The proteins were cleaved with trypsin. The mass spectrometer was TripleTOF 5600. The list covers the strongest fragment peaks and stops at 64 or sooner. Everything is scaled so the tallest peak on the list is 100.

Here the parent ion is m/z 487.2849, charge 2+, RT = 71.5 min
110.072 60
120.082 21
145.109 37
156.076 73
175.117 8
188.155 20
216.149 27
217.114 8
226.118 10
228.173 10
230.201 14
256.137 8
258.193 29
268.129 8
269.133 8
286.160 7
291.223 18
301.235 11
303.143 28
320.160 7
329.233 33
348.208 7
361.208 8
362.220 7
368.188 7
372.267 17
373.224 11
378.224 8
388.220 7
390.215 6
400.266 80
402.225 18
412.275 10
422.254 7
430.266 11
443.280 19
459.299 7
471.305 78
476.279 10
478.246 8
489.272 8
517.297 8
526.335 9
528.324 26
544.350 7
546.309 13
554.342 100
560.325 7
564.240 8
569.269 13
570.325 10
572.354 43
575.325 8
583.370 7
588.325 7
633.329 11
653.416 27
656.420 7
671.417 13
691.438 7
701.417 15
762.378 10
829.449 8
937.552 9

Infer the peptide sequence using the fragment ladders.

The precursor at m/z 487.2849, charge 2+, has a neutral mass of 972.555 Da.

Start at 1.007 (a proton) and follow the b series from the N-terminus:
b1 258.193: +257.186 = L/I with the terminal +144.10
b2 329.233: +71.040 = A
b3 400.266: +71.033 = A
b4 471.305: +71.039 = A
b5 572.354: +101.049 = T
b6 671.417: +99.063 = V
From the last b ion to the whole peptide (MH+, less water): 284.13 = a mass that would fit F + H

Putting the steps together: [iTRAQ4plex]-LAAATV[284.13]. This is not a full sequence. I and L are not distinguished.

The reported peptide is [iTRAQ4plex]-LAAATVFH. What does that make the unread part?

284.13 = FH (calculated 284.127)
The whole peptide comes to 972.551 Da, against 972.555 measured.

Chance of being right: 99%
Fragment ions:
immonium H 110.07
immonium F 120.08
intact tag 145.11
y1 156.08
a1 230.20
b1 258.19
a2 301.24
y2 303.14
b2 329.23
a3 372.27
b3 400.27
b4 471.31
b5-H2O 554.34
b5 572.35
b6-H2O 653.42
b6 671.42